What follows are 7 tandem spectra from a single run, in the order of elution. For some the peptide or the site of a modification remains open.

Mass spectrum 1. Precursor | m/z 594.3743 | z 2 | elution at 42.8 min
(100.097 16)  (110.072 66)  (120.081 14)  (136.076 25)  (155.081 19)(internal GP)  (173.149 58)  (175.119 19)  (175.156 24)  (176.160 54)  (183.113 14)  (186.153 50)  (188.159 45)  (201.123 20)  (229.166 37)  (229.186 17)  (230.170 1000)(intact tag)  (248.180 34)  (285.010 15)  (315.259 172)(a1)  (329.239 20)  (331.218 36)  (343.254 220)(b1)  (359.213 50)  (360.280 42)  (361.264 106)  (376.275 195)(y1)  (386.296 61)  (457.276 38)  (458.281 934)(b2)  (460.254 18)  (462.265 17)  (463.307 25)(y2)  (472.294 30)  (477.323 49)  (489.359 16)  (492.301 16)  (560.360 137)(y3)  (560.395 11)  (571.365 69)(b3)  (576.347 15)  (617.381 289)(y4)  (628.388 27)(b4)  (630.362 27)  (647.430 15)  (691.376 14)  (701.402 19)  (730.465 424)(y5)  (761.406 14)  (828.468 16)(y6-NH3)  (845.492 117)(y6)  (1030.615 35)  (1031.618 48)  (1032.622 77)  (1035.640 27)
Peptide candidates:
#1 [+229.1629]-LN[+0.9840]IGPSK[+229.1629]: 99%
Protein: Collagen alpha-3(VI) chain (COL6A3, P12111)
Protein's organism: Homo sapiens

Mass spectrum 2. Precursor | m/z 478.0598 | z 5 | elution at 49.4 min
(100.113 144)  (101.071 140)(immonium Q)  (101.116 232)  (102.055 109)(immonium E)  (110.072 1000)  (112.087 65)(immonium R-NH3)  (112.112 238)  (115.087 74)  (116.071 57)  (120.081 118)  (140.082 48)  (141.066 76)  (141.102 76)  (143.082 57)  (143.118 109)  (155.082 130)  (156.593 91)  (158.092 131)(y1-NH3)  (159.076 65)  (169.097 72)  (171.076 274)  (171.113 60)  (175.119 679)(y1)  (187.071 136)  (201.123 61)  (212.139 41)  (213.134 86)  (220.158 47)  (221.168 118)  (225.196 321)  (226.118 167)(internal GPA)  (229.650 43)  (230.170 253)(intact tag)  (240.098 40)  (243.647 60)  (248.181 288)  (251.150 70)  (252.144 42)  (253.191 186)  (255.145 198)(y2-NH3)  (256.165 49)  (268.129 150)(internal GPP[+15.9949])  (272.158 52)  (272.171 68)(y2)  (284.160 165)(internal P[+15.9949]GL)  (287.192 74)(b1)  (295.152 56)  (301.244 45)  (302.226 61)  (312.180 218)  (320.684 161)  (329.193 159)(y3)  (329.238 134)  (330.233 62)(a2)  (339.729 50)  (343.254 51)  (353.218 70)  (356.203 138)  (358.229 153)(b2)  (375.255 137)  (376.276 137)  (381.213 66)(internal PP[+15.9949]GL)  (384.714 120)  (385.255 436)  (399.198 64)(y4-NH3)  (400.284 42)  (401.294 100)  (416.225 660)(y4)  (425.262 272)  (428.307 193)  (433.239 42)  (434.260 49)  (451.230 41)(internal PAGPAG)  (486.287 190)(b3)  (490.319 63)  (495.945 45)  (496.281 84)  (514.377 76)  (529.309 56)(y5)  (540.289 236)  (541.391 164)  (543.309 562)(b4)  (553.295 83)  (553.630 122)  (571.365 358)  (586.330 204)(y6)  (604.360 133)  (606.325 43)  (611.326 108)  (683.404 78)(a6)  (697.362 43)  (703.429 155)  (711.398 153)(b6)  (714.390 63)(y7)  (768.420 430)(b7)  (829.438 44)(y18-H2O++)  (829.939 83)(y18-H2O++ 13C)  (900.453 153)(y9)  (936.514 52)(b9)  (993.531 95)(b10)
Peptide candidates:
#1 [+229.1629]-GAQGPAGPAGPP[+15.9949]GLIGEQGISGPR: 70%
#2 anything else: 30%

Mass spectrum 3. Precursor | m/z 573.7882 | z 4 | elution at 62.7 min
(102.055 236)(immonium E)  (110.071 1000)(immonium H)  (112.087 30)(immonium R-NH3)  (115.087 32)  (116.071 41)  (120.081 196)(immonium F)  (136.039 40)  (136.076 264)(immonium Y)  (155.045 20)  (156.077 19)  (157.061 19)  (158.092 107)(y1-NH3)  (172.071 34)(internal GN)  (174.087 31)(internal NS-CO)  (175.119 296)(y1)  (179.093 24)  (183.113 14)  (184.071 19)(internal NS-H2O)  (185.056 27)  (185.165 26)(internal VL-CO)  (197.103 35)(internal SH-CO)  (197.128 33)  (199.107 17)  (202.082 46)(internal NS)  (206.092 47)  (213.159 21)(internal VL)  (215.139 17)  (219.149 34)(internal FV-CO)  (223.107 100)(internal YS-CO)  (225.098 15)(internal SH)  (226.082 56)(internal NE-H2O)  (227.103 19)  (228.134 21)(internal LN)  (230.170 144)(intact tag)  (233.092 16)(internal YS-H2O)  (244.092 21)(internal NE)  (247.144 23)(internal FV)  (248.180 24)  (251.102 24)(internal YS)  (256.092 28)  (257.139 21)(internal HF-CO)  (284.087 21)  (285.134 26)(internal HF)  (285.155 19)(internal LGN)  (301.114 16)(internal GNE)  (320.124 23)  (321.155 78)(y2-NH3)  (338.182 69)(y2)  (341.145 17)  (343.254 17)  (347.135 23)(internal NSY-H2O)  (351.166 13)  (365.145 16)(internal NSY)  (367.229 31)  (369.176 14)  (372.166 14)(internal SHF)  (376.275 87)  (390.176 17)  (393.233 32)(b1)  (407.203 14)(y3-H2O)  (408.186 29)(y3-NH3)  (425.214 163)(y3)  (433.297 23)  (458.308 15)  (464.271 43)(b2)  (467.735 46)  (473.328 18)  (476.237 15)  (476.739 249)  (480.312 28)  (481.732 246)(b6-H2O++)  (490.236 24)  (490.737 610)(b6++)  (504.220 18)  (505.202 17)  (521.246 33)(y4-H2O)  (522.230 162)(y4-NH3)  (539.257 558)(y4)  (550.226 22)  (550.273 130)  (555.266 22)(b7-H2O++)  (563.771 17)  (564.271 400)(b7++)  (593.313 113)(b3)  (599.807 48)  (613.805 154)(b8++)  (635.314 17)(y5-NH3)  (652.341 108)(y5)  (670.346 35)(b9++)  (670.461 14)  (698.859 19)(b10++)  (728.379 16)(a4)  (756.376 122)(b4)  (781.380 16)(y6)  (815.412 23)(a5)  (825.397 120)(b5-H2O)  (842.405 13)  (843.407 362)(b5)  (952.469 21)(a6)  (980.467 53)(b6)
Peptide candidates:
#1 [+229.1629]-YAEYSHFVLGNELNSYR selected as M+1: 99%
Protein: Angiopoietin-related protein 7 (ANGPTL7, O43827)
Protein's organism: Homo sapiens

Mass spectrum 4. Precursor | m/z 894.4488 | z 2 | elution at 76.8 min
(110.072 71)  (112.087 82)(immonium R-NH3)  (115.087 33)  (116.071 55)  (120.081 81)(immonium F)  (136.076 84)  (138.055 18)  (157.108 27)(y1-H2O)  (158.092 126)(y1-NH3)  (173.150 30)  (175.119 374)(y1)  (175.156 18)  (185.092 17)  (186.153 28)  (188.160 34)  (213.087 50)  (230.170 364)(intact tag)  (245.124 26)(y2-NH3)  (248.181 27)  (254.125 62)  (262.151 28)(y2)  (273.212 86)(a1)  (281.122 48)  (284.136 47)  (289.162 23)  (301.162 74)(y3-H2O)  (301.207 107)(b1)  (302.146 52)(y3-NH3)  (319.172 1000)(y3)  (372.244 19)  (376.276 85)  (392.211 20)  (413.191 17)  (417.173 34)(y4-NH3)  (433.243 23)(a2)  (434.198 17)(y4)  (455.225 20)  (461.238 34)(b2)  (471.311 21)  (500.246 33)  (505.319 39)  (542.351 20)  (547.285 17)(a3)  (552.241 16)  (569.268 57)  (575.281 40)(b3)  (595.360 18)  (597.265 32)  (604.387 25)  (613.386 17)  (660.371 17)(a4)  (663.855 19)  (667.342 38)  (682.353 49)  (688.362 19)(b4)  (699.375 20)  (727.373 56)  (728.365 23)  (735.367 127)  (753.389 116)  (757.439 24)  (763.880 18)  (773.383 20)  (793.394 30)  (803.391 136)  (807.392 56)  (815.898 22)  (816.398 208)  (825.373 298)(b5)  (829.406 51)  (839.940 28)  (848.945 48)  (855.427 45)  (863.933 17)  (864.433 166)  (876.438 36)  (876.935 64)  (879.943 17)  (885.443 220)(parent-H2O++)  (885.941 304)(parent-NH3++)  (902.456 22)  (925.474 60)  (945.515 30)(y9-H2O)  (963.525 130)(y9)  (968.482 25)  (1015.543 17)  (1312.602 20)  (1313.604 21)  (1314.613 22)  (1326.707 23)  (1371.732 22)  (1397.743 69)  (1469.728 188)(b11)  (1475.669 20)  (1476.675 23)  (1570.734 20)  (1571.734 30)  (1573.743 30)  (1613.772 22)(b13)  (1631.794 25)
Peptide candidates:
#1 [+229.1629]-AC[+57.0215]NLDVILGFDGSR + a sodium ion in place of a proton (+21.982 Da) (site open): 90%
Protein: Collagen alpha-3(VI) chain (COL6A3, P12111)
Protein's organism: Homo sapiens

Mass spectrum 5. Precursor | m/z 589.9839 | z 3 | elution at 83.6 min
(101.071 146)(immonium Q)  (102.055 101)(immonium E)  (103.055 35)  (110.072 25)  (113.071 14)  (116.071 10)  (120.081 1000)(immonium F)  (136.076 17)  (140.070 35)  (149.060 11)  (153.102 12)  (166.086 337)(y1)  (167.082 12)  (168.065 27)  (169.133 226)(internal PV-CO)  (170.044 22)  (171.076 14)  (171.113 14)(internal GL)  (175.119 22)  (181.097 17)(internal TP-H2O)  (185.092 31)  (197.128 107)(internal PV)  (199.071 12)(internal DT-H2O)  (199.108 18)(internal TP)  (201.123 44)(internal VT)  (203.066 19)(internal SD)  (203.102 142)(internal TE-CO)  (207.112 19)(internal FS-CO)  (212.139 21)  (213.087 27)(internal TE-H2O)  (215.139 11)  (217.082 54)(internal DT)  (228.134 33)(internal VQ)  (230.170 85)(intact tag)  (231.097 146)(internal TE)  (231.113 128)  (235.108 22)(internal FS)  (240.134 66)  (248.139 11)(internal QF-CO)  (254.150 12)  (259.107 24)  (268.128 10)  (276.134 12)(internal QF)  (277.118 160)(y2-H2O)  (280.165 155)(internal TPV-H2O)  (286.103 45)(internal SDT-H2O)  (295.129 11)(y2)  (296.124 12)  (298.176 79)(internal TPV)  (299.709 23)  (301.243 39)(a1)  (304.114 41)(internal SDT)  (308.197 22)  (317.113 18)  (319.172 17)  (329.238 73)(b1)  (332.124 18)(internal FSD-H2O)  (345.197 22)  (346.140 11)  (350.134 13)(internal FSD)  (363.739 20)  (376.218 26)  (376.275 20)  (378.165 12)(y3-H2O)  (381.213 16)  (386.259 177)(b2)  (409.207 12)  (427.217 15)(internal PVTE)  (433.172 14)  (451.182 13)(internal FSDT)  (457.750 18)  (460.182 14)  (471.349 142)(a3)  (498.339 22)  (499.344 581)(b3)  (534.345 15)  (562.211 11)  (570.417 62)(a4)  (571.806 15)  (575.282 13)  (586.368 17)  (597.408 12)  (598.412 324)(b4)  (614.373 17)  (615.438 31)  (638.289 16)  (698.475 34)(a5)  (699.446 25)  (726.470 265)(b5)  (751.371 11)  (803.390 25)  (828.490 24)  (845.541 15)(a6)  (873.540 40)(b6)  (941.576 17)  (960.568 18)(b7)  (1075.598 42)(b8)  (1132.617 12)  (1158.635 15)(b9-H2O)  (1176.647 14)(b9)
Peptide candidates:
#1 [+229.1629]-VGLVQFSDTPVTEF: 99%
Protein: Collagen alpha-3(VI) chain (COL6A3, P12111)
Protein's organism: Homo sapiens
Termini: one end was not made by the enzyme

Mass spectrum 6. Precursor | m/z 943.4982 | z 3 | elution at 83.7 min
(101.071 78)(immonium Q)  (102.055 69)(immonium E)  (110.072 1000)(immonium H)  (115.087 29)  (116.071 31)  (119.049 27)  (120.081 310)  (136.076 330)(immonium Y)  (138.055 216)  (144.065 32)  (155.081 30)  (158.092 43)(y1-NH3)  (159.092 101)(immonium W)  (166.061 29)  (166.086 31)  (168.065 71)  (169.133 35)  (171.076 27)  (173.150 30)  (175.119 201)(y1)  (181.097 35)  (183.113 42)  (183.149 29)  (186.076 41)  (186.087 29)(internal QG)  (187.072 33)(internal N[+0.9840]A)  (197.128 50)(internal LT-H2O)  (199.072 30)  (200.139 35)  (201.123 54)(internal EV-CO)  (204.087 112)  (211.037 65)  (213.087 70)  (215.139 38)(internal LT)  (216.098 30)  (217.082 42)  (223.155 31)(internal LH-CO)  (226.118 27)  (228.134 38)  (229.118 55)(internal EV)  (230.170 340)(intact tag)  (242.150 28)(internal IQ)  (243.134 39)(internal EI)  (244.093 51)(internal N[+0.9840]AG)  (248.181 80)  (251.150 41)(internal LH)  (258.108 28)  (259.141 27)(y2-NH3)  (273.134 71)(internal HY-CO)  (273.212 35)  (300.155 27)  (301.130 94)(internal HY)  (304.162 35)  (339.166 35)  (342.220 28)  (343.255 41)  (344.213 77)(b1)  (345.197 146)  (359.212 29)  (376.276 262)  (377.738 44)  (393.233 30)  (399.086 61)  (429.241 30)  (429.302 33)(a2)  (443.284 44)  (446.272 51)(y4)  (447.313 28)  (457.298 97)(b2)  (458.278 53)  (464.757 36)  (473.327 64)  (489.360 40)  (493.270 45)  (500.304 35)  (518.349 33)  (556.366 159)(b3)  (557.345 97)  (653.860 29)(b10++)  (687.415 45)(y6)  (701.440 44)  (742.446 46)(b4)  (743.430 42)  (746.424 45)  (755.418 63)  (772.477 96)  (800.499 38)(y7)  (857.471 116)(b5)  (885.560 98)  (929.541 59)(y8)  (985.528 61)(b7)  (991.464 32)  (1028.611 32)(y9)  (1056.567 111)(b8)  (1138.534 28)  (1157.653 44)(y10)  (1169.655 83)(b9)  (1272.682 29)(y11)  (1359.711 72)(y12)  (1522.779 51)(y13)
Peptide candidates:
#1 [+229.1629]-NLVWN[+0.9840]AGALHYSDEVEIIQGLTR: 80%
#2 [+229.1629]-N[+0.9840]LVWNAGALHYSDEVEIIQGLTR: 15%
The peaks do not settle the modification site.
Protein: Collagen alpha-1(VI) chain (COL6A1, P12109)
Protein's organism: Homo sapiens

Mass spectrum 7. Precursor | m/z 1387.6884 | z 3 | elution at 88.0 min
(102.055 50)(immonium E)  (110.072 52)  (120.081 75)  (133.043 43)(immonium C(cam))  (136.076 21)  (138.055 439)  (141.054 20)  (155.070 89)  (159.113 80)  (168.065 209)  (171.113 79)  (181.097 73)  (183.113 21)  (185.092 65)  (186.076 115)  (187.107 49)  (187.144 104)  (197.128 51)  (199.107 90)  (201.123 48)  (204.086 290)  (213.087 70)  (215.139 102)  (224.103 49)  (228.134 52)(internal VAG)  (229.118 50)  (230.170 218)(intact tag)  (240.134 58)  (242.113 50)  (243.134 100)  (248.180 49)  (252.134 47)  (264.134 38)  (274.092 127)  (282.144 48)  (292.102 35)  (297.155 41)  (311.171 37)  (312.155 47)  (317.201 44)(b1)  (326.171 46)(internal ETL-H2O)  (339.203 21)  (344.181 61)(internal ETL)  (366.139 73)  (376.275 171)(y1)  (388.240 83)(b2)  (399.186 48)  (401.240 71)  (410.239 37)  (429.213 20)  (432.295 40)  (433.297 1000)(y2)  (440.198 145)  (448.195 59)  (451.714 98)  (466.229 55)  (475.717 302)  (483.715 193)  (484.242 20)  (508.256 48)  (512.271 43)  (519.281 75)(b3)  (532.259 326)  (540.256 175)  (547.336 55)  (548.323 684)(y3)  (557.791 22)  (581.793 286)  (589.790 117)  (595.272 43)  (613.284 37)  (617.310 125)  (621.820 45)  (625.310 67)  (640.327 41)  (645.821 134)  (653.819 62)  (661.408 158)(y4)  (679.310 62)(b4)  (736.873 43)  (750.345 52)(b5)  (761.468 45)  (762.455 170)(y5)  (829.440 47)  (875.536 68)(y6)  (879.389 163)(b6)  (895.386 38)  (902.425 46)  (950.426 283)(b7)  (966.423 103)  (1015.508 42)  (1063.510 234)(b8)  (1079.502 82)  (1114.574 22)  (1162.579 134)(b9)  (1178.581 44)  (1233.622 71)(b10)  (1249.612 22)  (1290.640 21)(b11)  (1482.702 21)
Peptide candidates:
#1 [+229.1629]-SAMC[+57.0215]AEAIVAGLSVETLEGTTLEVGC[+57.0215]SGDM[+15.9949]LTIN[+0.9840]GK[+229.1629] selected as M+1: 90%
Protein: Transforming growth factor-beta-induced protein ig-h3 (TGFBI, Q15582)
Protein's organism: Homo sapiens

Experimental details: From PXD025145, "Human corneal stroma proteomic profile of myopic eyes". The sample material stems from Homo sapiens. Cross-sectional case-control study comparing the corneal stroma proteome of eyes with low versus high myopia, using lenticules removed during small incision lenticule extraction surgery. Nine eyes per group were pooled into three mixtures per group, labelled with TMT and analysed together in one multiplex split into fractions; key proteins were validated by PRM. Conditions of this sample: run type: fraction series; material: corneal stroma tissue (surgical lenticule); clinical group: myopia; tmt channels: low myopia (3 pools) and high myopia (3 pools); fraction: fraction 8. The protein sample was treated with trypsin for digestion. Spectra were recorded on Q Exactive using HCD fragmentation.